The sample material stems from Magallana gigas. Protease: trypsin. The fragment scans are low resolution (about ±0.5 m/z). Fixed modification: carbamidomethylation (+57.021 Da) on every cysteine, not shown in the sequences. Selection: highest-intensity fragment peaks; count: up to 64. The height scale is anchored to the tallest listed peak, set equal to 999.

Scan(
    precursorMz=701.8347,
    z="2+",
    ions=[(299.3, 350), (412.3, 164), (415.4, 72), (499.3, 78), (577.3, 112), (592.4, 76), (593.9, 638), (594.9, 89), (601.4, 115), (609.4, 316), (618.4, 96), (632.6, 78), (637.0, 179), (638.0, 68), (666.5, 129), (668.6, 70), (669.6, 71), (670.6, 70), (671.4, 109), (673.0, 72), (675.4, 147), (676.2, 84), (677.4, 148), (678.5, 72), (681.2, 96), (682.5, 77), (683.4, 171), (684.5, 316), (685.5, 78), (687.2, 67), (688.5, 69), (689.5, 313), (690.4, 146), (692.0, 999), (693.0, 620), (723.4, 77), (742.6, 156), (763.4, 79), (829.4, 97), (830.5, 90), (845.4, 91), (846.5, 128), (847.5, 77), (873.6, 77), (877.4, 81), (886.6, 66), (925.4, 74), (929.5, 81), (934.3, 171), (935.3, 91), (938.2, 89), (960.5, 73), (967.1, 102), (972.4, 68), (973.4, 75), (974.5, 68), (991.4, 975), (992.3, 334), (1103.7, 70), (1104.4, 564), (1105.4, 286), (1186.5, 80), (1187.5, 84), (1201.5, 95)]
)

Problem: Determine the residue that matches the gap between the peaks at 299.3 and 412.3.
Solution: The interval measures 113.0 and matches leucine or isoleucine (L/I), residue mass 113.1.

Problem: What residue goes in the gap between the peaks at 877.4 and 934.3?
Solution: For a gap of 56.9, the match is glycine (G), with residue mass 57.0.

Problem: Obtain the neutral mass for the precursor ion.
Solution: The m/z less the proton mass (1.00728), all multiplied by 2, is 1401.655 Da.

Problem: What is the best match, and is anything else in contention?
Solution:
  NALIGGNWGDEEK 99%

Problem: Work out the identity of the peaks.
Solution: 299.3 b(3)+ | 412.3 b(4)+ | 577.3 y(5)+ | 609.4 y(11)++ | 763.4 y(6)+ | 877.4 y(7)+ | 934.3 y(8)+ | 935.3 y(8)+ M+1 | 973.4 y(9)-H2O+ | 991.4 y(9)+ | 992.3 y(9)+ M+1 | 1104.4 y(10)+ | 1105.4 y(10)+ M+1

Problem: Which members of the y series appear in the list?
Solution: y5, y6, y7, y8, y9, y10 and y11.

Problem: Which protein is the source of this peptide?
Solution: Galectin-4 (CGI_10015451, K1QS74), residues 93 to 105 (not unique: other genes encoding it, 1).

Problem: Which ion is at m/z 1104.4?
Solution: The peak at m/z 1104.4 is assigned to y(10)+, which represents the last 10 residues (IGGNWGDEEK), charge 1+.

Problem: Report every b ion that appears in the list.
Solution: b3 and b4.